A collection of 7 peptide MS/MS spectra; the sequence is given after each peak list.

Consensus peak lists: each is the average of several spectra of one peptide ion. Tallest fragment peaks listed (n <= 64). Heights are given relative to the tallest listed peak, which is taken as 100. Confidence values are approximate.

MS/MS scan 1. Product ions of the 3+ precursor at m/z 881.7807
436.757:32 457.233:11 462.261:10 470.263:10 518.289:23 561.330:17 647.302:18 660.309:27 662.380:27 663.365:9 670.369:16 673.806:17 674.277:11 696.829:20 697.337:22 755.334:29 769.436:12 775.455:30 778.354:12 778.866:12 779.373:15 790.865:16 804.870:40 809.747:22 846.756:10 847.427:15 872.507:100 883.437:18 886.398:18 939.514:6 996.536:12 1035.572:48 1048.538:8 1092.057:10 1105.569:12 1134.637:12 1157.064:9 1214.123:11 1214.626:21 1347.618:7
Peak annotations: 436.757: y8^2, 462.261: y4, 518.289: y9^2, 561.330: y5, 662.380: y6, 673.806: b11^2, 755.334: b12^2, 775.455: y7, 804.870: b13^2, 809.747: y20^3, 872.507: y8, 886.398: b14^2, 1035.572: y9, 1048.538: y17^2, 1092.057: y18^2, 1134.637: y10, 1157.064: y19-NH3^2, 1214.123: y20^2, 1214.626: y20^2 iso1
Match: SEPFSQLFHC[+57.0215]LYVYPLTVSLSR
Probability: 0.99
Chemical formula: C123H183N29O34S
Order not shown by the fragments: S1-E2, P3-F4, Q6-L11, S19-R22

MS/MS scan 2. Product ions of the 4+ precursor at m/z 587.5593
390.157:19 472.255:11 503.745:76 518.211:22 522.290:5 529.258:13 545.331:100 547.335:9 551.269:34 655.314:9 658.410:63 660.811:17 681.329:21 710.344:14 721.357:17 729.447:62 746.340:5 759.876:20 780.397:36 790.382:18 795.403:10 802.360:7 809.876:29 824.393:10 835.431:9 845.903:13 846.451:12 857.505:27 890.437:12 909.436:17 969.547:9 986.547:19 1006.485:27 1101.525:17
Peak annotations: 390.157: PYE internal, 518.211: PYEQ internal, 545.331: y5, 551.269: b10^2, 658.410: y6, 681.329: b12^2, 729.447: y7, 809.876: b14^2, 857.505: y8, 890.437: b8, 986.547: y9, 1101.525: b10
Match: SLHHISNTPNPYEQAISIIGR
Probability: 0.90
Chemical formula: C103H163N31O32
Order not shown by the fragments: S1-T8, P9-N10, P11-Y12, S17-R21

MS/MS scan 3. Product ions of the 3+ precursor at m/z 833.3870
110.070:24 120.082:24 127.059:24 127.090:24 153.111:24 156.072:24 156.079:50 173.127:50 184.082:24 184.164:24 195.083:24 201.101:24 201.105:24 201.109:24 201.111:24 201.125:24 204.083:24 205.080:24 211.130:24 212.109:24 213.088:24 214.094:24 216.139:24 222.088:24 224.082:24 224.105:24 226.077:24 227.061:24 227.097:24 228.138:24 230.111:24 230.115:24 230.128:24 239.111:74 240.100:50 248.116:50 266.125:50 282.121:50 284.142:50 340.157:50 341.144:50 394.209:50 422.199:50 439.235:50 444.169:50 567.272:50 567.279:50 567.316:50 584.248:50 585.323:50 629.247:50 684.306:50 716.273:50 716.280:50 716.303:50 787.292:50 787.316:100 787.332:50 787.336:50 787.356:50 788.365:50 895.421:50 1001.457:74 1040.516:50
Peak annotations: 110.070: imm. H, 156.079: y1, 239.111: b2-H2O, 240.100: b2-NH3, 266.125: y2-H2O, 284.142: y2, 340.157: b3-H2O, 341.144: b3-NH3, 439.235: b4-H2O, 567.279: b5-H2O, 629.247: y5, 684.306: PETQPM internal, 716.280: y6, 787.316: y7, 895.421: b8-NH3, 1001.457: y9, 1040.516: b9
Match: QQTVQPETQPMQTTLASTEDQH
Probability: 0.90
Chemical formula: C102H164N30O41S
Order not shown by the fragments: Q1-Q9, P10-T13, T14-L15, T18-D20

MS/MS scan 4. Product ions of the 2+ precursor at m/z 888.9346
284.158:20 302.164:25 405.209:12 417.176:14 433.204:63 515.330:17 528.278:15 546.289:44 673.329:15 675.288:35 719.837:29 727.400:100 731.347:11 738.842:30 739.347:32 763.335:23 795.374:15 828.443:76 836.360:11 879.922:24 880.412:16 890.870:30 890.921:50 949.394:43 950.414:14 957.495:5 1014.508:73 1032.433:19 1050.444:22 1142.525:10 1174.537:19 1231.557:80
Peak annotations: 284.158: b3-H2O, 302.164: b3, 405.209: a4, 433.204: b4, 515.330: y4, 528.278: b5-H2O, 546.289: b5, 727.400: y6, 763.335: b7, 828.443: y7, 879.922: precursor-H2O^2, 880.412: precursor-NH3^2, 949.394: b9, 950.414: b9 iso1, 957.495: y8, 1014.508: y9, 1032.433: b10-H2O, 1050.444: b10, 1174.537: y10, 1231.557: y11
Match: TSIMLGC[+57.0215]GETPDQVIR
Probability: 0.99
Chemical formula: C73H125N21O26S2
Protein: Lipoyl synthase, mitochondrial (LIP1, B8A031)
Order not shown by the fragments: T1-I3, P11-D12, Q13-R16

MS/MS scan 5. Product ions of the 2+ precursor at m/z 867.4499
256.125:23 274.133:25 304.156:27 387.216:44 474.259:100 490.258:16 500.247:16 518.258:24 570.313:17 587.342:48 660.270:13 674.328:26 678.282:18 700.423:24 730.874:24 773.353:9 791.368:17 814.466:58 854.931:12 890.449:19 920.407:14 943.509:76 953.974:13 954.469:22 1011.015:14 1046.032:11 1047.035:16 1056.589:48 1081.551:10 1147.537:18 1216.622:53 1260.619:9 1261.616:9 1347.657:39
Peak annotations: 256.125: b3-H2O, 274.133: b3, 304.156: y2, 387.216: b4, 474.259: y4, 490.258: a5, 500.247: b5-H2O, 518.258: b5, 570.313: y5-NH3, 587.342: y5, 660.270: b6-H2O, 674.328: y11^2, 678.282: b6, 700.423: y6, 730.874: y12^2, 773.353: b7-H2O, 791.368: b7, 814.466: y7, 920.407: b8, 943.509: y8, 1056.589: y9, 1147.537: b10, 1216.622: y10, 1260.619: b11, 1261.616: b11 iso1, 1347.657: y11
Match: SSVIMC[+57.0215]LENLIGLER
Probability: 0.99
Chemical formula: C73H128N20O24S2
Order not shown by the fragments: S1-V3, G12-L13, E14-R15

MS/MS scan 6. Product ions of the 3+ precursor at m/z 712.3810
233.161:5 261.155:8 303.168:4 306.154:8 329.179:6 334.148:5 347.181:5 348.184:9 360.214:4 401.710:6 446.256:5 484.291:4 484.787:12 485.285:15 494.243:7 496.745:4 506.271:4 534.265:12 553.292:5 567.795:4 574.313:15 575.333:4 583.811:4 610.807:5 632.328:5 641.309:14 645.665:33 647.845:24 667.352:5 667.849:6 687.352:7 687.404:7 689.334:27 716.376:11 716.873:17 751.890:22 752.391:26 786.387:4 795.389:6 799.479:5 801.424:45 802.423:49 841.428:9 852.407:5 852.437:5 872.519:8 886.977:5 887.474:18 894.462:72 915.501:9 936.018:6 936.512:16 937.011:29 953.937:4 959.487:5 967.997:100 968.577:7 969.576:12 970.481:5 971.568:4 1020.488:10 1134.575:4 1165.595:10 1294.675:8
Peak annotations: 233.161: IF-CO internal, 261.155: IF internal, 306.154: AHP internal, 329.179: y3-H2O, 334.148: FW internal, 348.184: b3, 401.710: y7^2, 446.256: y4, 494.243: WVAH internal, 506.271: a4, 534.265: b4, 574.313: y5, 610.807: b12^2, 645.665: y18^3, 647.845: y13^2, 667.352: b13^2, 667.849: b13^2 iso1, 689.334: y6, 716.376: y14^2, 716.873: y14^2 iso1, 751.890: y15^2, 752.391: y15^2 iso1, 801.424: y16^2, 802.423: y7, 841.428: b7, 894.462: y17^2, 915.501: y8, 959.487: b18^2, 967.997: y18^2, 1294.675: y13
Match: SIFWVAHPGGPAILDQVEAK
Probability: 0.99
Chemical formula: C100H151N25O27
Order not shown by the fragments: S1-I2, P8-A12, V17-E18, A19-K20

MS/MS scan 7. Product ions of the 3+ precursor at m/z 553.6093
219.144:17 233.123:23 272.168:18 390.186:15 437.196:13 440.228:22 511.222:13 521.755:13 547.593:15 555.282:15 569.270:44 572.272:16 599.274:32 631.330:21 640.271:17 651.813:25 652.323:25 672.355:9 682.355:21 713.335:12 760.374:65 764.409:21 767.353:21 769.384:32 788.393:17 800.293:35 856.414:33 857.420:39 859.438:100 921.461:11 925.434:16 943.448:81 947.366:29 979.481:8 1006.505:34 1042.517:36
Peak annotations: 437.196: b4-NH3, 440.228: y3, 521.755: y9^2, 547.593: precursor-H2O^3, 569.270: y4, 599.274: b5-H2O, 651.813: y11^2, 652.323: y11^2 iso1, 682.355: y5, 769.384: y6, 856.414: y7, 925.434: y8-H2O, 943.448: y8, 1042.517: y9
Match: QLDPYVSSSLEHQR
Probability: 0.99
Chemical formula: C71H111N21O25
Order not shown by the fragments: Q1-D3, P4-Y5, H12-R14

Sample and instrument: The sample under study is from Zea mays. Fragmentation was carried out by CID.